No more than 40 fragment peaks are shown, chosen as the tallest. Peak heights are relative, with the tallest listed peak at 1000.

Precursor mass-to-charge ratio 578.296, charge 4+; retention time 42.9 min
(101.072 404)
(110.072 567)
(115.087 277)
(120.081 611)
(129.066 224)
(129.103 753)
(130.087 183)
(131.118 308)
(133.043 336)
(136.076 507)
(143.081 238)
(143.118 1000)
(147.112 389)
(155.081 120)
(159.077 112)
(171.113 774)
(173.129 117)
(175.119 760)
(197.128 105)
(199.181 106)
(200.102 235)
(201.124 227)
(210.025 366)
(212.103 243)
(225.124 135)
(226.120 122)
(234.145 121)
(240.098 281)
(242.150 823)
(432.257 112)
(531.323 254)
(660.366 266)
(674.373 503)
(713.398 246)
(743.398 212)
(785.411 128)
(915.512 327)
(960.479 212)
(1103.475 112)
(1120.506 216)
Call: VAAGAQIHQSLLC(+57.02)DNAEVKER picked at isotope +1 (confidence 85%)
Formula: C96H161N31O33S; Calculated monoisotopic mass: 2308.1594 Da; From protein: Translation initiation factor eIF2B subunit epsilon (EIF2B5, Q13144); Neutral mass: 2309.155 Da (M+1 peak); Residues whose order the peaks leave open: V1-A2, G4-L12, D14-A16, K19-E20
Fragment assignments:
(101.072 404) Q immonium
(110.072 567) H immonium
(115.087 277) int AA-CO
(120.081 611) unassigned
(129.066 224) int AG
(129.103 753) unassigned
(130.087 183) unassigned
(131.118 308) unassigned
(133.043 336) C(cam) immonium
(136.076 507) unassigned
(143.081 238) int AA
(143.118 1000) a(2)
(147.112 389) unassigned
(155.081 120) unassigned
(159.077 112) unassigned
(171.113 774) b(2)
(173.129 117) int SL-CO
(175.119 760) y(1)
(197.128 105) unassigned
(199.181 106) unassigned
(200.102 235) int AQ
(201.124 227) int SL
(210.025 366) unassigned
(212.103 243) unassigned
(225.124 135) unassigned
(226.120 122) unassigned
(234.145 121) unassigned
(240.098 281) unassigned
(242.150 823) b(3)
(432.257 112) y(3)
(531.323 254) y(4)
(660.366 266) y(5)
(674.373 503) unassigned
(713.398 246) y(6)-H2O
(743.398 212) unassigned
(785.411 128) unassigned
(915.512 327) unassigned
(960.479 212) y(8)
(1103.475 112) y(9)-NH3
(1120.506 216) y(9)

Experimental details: Organism of origin: Homo sapiens. Conditions of this sample: material: colon tissue; method: LC-MS/MS, Q Exactive HF. Digestion protease: trypsin. The fragmentation method was HCD.